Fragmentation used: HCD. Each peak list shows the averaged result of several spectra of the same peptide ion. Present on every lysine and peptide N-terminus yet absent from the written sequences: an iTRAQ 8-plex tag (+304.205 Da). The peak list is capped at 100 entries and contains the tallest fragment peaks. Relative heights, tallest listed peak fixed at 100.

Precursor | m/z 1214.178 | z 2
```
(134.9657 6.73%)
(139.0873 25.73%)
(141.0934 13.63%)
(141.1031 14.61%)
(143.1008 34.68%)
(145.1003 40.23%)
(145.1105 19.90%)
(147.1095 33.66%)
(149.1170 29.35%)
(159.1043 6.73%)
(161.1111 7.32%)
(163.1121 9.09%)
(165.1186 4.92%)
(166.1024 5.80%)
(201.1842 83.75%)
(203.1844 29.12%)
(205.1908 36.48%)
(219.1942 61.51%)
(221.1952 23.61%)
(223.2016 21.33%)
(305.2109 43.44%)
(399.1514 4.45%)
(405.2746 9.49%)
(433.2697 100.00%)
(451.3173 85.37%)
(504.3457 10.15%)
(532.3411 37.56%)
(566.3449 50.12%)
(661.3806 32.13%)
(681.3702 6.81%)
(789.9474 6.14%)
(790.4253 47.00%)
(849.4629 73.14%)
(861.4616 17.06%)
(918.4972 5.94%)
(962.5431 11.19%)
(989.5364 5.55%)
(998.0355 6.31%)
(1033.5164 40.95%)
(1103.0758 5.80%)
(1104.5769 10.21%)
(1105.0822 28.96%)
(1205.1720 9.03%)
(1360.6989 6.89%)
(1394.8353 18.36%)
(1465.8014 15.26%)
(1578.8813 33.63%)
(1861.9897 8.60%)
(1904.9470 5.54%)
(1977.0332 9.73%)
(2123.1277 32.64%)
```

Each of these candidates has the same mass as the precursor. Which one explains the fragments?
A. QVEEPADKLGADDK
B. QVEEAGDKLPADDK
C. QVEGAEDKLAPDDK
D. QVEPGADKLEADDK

Answer: B, QVEEAGDKLPADDK.

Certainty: very high, 99%
Assigned peaks:
| m/z | ion |
|---|---|
| 451.3173 | y1+ |
| 566.3449 | y2+ |
| 681.3702 | y3+ |
| 849.4629 | y5+ |
| 962.5431 | y6+ |
| 1394.8353 | y7+ |
| 998.0355 | y13++ |
| 433.2697 | b1+ |
| 532.3411 | b2+ |
| 661.3806 | b3+ |
| 790.4253 | b4+ |
| 861.4616 | b5+ |
| 918.4972 | b6+ |
| 1033.5164 | b7+ |
| 1465.8014 | b8+ |
| 1578.8813 | b9+ |
| 789.9474 | b9++ |
| 1861.9897 | b12+ |
| 1977.0332 | b13+ |
| 989.5364 | y13-NH3++ |
| 405.2746 | a1+ |
| 504.3457 | a2+ |
| 1205.1720 | p-H2O++ |
| 399.1514 | internal PADD |
| 305.2109 | intact tag |